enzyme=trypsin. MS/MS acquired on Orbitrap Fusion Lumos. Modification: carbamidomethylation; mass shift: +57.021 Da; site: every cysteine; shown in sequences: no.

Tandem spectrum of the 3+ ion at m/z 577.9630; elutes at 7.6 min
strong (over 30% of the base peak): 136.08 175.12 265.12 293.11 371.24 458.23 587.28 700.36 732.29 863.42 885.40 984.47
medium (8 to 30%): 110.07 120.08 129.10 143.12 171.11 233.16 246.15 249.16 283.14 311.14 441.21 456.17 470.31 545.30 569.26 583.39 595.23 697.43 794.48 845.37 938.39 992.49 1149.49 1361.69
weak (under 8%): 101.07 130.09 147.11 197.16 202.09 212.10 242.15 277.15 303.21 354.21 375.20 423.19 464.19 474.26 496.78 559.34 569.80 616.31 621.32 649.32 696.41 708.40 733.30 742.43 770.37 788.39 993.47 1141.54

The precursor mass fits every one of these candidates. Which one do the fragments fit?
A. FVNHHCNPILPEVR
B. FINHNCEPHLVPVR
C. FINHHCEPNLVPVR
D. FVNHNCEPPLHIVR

Choice C (FINHHCEPNLVPVR). How many b and y ions match? 1 for A, 6 for B, 10 for C and 1 for D.

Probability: 99%
Peaks accounted for: 175.12 (y1), 371.24 (y3), 470.31 (y4), 583.39 (y5), 697.43 (y6), 794.48 (y7), 375.20 (b3), 649.32 (b5), 938.39 (b7), 1149.49 (b9), 354.21 (y3-NH3), 770.37 (b13-H2O++), 233.16 (a2), 621.32 (a5), 110.07 (imm(H)), 120.08 (imm(F))